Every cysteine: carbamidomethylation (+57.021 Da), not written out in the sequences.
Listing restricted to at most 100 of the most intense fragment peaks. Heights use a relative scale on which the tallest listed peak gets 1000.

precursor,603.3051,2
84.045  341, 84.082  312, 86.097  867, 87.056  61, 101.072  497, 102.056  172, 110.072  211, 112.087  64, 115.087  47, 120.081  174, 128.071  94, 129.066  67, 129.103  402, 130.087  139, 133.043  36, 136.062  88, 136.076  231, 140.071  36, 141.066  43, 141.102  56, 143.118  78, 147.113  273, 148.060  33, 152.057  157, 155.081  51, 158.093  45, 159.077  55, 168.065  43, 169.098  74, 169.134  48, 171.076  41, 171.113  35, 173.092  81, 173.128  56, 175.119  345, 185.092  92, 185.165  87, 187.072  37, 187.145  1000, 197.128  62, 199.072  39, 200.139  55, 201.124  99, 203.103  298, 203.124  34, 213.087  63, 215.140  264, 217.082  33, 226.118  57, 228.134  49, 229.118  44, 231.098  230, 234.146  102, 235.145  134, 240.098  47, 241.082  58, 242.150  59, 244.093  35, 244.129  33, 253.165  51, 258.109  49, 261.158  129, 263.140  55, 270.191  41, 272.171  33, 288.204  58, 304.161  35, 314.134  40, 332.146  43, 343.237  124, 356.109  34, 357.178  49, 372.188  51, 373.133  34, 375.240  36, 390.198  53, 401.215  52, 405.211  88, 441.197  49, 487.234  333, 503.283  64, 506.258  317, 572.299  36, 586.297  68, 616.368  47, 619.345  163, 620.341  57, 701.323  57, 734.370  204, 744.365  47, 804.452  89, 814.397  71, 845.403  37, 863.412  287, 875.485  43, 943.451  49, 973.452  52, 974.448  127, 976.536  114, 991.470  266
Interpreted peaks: [(175.119, "y1 +R"), (506.258, "y4 +HHG"), (619.345, "y5 +L"), (734.370, "y6 +D"), (863.412, "y7 +E"), (991.470, "y8 +Q"), (215.140, "b2 +LT"), (158.093, "y1-NH3"), (845.403, "y7-H2O"), (973.452, "y8-H2O"), (974.448, "y8-NH3"), (487.234, "y8-H2O++"), (197.128, "b2-H2O"), (187.145, "a2"), (332.146, "HHG internal"), (373.133, "QED internal"), (84.045, "imm(E-H2O)"), (86.097, "imm(L/I)"), (101.072, "imm(Q)"), (102.056, "imm(E)"), (110.072, "imm(H)"), (112.087, "imm(R-NH3)")]
Top candidate: LTQEDLHHGR
Match probability: 0.99
Modifications: none; Formula: C50H80N18O17; Monoisotopic mass: 1204.5949 Da; Mass error: +0.6 ppm; Share of listed intensity explained: 48%; Cleavages seen: 6 of 9; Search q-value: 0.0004; From protein: Sodium/hydrogen exchanger 8 (SLC9A8, Q9Y2E8); Neutral mass: 1204.596 Da

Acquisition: The origin of the sample is Homo sapiens. Sample conditions: treatment: vehicle (DMSO); time: 7 h; method: label-free. Proteins were cut into peptides with trypsin. How were the ions fragmented? By HCD.